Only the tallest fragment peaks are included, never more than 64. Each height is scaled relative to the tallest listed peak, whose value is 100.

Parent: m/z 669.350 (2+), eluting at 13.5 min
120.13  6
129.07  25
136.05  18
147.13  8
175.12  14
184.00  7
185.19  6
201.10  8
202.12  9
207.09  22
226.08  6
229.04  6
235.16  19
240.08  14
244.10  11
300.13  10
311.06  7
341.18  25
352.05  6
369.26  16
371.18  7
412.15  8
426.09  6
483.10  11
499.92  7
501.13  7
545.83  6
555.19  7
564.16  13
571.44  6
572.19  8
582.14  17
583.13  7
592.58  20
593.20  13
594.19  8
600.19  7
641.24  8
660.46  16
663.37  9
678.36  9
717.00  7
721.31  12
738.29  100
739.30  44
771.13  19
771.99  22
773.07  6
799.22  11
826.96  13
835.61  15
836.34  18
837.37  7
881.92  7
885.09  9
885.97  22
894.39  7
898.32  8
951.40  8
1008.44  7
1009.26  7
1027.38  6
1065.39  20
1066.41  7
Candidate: GGSAGGGGVPPQQLR
Confidence in the match: 99%
Modified residues: none
Formula: C55H92N20O19
Calculated monoisotopic mass: 1336.6848 Da
Share of listed intensity explained: 38%
Measured neutral mass: 1336.685 Da
Residues the ladder does not order: G1-S3, P11-L14
Fragment annotation:
- y1+, 175.12
- y5+, 641.24
- y6+, 738.29
- y9+, 951.40
- y10+, 1008.44
- y11+, 1065.39
- b3+, 202.12
- b8+, 501.13
- b9+, 600.19
- y6-NH3+, 721.31
- b3-H2O+, 184.00
- b7-H2O+, 426.09
- b8-H2O+, 483.10
- b9-H2O+, 582.14
- a9+, 572.19
- prec-H2O++, 660.46
- b9-H2O+ isotope, 583.13
- y6+ isotope, 739.30
- y11+ isotope, 1066.41

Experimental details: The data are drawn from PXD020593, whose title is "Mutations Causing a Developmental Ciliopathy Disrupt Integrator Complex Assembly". The study covers Drosophila melanogaster and Homo sapiens. Experimental condition: strain: S2. Enzyme used for proteolysis: trypsin. The peptides were measured on Orbitrap Fusion. Fragments were measured at unit resolution, so match them within 0.5 m/z.